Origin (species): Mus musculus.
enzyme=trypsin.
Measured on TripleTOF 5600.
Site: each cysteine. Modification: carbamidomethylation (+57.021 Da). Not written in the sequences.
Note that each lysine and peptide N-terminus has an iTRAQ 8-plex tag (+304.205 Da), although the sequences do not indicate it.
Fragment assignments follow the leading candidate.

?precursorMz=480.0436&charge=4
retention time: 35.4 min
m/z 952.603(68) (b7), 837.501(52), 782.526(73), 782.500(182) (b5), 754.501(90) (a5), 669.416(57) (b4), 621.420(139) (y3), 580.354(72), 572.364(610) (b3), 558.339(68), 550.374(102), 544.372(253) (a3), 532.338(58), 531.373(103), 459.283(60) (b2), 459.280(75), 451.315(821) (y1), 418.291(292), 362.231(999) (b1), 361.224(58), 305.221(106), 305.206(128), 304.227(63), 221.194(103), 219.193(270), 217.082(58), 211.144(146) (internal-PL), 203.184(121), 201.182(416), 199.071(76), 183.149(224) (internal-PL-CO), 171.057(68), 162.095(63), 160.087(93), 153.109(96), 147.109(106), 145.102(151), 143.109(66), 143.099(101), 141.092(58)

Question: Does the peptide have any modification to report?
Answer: No reportable modification.

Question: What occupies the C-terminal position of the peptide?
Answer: K = lysine.

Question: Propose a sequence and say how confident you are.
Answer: GPLPLLGQSEAVK (prob. 0.99)

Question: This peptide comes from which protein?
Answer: D-glutamate cyclase, mitochondrial (Dglucy, Q8BH86), residues 59 to 71.